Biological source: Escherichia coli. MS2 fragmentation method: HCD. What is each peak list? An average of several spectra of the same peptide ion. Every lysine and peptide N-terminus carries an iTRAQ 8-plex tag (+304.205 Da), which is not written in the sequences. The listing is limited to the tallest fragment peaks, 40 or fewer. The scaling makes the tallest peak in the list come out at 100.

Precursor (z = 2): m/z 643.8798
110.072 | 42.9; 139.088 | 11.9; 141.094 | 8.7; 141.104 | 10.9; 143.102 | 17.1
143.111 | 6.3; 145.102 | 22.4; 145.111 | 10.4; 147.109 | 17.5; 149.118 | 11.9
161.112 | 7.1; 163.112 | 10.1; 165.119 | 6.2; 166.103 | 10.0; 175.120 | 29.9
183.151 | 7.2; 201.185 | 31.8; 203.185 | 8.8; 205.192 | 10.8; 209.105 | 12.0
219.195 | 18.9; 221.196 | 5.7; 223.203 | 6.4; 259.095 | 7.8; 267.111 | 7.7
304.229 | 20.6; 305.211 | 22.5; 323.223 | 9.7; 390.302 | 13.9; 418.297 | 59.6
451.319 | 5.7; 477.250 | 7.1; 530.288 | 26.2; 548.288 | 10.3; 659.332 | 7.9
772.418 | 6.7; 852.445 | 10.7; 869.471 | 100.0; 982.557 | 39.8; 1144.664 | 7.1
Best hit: LPIEHAFR
Chance of being right: 99%
Elemental formula: C53[13C]7H95N16[15N]O14
Monoisotopic mass: 1285.7450 Da
Matched intensity: 52%
From protein: Fructoselysine 3-epimerase (frlC, P45541)
Position in protein: 13-20
Residues whose order the peaks leave open: H5-F7
Interpreted peaks:
110.072 | 42.9 imm(H); 139.088 | 11.9 ?; 141.094 | 8.7 ?; 141.104 | 10.9 ?; 143.102 | 17.1 ?
143.111 | 6.3 ?; 145.102 | 22.4 ?; 145.111 | 10.4 ?; 147.109 | 17.5 ?; 149.118 | 11.9 ?
161.112 | 7.1 ?; 163.112 | 10.1 ?; 165.119 | 6.2 ?; 166.103 | 10.0 ?; 175.120 | 29.9 y1
183.151 | 7.2 ?; 201.185 | 31.8 ?; 203.185 | 8.8 ?; 205.192 | 10.8 ?; 209.105 | 12.0 internal HA
219.195 | 18.9 ?; 221.196 | 5.7 ?; 223.203 | 6.4 ?; 259.095 | 7.8 ?; 267.111 | 7.7 internal EH
304.229 | 20.6 ?; 305.211 | 22.5 tag ion; 323.223 | 9.7 ?; 390.302 | 13.9 a1; 418.297 | 59.6 b1
451.319 | 5.7 ?; 477.250 | 7.1 internal PIEH; 530.288 | 26.2 y4; 548.288 | 10.3 internal PIEHA; 659.332 | 7.9 y5
772.418 | 6.7 y6; 852.445 | 10.7 y7-NH3; 869.471 | 100.0 y7; 982.557 | 39.8 ?; 1144.664 | 7.1 ?